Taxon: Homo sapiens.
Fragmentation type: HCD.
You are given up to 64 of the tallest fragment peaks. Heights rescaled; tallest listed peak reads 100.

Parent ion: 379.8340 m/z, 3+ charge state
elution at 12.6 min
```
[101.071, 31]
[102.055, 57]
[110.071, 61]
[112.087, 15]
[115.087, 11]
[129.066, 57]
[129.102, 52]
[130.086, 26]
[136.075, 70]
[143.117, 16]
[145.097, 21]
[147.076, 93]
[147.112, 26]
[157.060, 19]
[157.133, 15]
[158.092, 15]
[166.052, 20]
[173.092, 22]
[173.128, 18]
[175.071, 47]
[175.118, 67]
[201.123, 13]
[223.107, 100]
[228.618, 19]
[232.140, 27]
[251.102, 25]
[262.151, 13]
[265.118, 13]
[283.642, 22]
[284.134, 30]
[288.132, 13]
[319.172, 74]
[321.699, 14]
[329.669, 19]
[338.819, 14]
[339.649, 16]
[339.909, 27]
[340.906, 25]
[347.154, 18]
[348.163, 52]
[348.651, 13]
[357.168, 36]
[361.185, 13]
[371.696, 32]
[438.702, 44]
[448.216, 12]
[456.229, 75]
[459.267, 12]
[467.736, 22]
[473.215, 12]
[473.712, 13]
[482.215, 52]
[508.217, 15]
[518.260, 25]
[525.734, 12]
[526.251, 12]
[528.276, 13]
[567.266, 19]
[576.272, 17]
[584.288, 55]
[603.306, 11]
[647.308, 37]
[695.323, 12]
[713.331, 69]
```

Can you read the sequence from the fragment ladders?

Since the precursor at m/z 379.8340 has charge 3+, its neutral mass is 1136.480 Da.

y series, read from the C-terminus, starting from water plus a proton (19.018):
y1 175.118: +156.100 = R
y2 262.151: +87.033 = S
y3 319.172: +57.021 = G
y4 456.229: +137.057 = H
y5 584.288: +128.059 = Q
y6 713.331: +129.043 = E
From the last y ion to the whole peptide (MH+): 424.16 = a gap, left open

These steps get as far as (424.16 Da)EQHGSR, leaving the gaps open.

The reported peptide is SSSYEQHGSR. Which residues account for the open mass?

424.16 Da is SSSY, whose residues add up to 424.159.
Its calculated mass is 1136.485 Da, and the precursor gives 1136.480.

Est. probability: 99%
What each peak is: 101.071 [immonium Q] | 102.055 [immonium E] | 110.071 [immonium H] | 112.087 [immonium R-17] | 136.075 [immonium Y] | 147.076 [a2] | 157.060 [b2-18] | 158.092 [y1-17] | 175.071 [b2] | 175.118 [y1] | 223.107 [int SY-28] | 228.618 [y4^2+] | 251.102 [int SY] | 262.151 [y2] | 283.642 [y5-18^2+] | 284.134 [y5-17^2+] | 319.172 [y3] | 348.163 [y6-18^2+] | 357.168 [y6^2+] | 438.702 [y7^2+] | 456.229 [y4] | 473.215 [y8-18^2+] | 482.215 [y8^2+] | 525.734 [y9^2+] | 567.266 [y5-17] | 584.288 [y5] | 695.323 [y6-18] | 713.331 [y6]